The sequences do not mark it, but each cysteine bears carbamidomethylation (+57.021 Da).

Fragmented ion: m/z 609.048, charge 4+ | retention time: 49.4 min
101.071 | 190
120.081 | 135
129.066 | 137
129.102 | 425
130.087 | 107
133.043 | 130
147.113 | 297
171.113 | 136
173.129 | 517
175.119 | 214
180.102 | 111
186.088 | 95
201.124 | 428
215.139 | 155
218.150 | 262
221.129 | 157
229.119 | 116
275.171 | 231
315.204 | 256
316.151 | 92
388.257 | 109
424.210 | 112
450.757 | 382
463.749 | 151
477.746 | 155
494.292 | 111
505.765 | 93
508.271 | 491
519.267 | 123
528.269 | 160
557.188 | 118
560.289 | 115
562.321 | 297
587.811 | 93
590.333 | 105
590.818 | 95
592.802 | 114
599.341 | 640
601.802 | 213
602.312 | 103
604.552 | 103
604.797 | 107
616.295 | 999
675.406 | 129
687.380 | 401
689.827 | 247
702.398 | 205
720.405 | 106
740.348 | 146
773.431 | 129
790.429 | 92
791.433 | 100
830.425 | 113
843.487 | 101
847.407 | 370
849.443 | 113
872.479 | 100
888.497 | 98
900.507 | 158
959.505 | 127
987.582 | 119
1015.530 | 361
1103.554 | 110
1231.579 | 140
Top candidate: IM[Oxidation]NHKNSLTFPDDNDISKEAK (probable)
Share of listed intensity explained: 39%; Bonds covered: 8 of 20; Protein match: Rho-associated protein kinase 1 (ROCK1, Q13464); Residues: 290-310; Observed mass: 2432.163 Da; Residues the ladder does not order: I1-L8, P11-N14, S17-E19
Peak assignments: 120.081 (Imm-F), 129.102 (y1-H2O), 130.087 (y1-NH3), 147.113 (y1), 201.124 (y2-NH3), 218.150 (y2), 316.151 (internal DIS), 477.746 (b8^2), 519.267 (b9-H2O^2), 528.269 (b9^2), 557.188 (internal PDDND), 562.321 (y5), 592.802 (b10-H2O^2), 601.802 (b10^2), 604.552 (precursor-H2O^4), 604.797 (precursor-NH3^4), 616.295 (y11^2), 675.406 (y6), 689.827 (y12^2), 740.348 (y13^2), 790.429 (y7), 1231.579 (y11)

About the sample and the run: The analysed material came from Homo sapiens. Sample conditions: material: cultured breast cancer cells. The proteins were cleaved with trypsin. MS2 fragmentation method: HCD.